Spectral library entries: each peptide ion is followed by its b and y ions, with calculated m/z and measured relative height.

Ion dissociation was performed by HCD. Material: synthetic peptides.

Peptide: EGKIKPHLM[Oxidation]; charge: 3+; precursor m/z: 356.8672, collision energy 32
166.053 100 y1
279.137 55 y2
395.732 8 b7^2
416.196 37 y3
452.274 13 b8^2
513.249 76 y4
641.344 12 y5
754.428 10 y6

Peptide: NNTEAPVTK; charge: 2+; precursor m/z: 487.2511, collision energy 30
147.113 41 y1
229.093 70 b2
248.160 45 y2
444.282 100 y4
515.319 84 y5
644.361 83 y6
745.409 100 y7

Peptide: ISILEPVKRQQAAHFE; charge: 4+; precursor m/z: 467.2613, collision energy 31
148.060 7 y1
201.123 50 b2
295.129 18 y2
314.207 15 b3
405.219 1 y10^3
427.292 1 b4
432.188 10 y3
437.570 28 y11^3
480.585 3 y12^3
493.744 2 y8^2
503.225 3 y4
518.279 16 y13^3
524.639 1 b14^3
555.974 14 y14^3
557.791 6 y9^2
574.262 1 y5
584.985 36 y15^3
607.325 4 y10^2
655.852 100 y11^2
720.373 33 y12^2
776.915 59 y13^2
833.457 1 y14^2
986.480 1 y8
1114.575 1 y9
1310.696 1 y11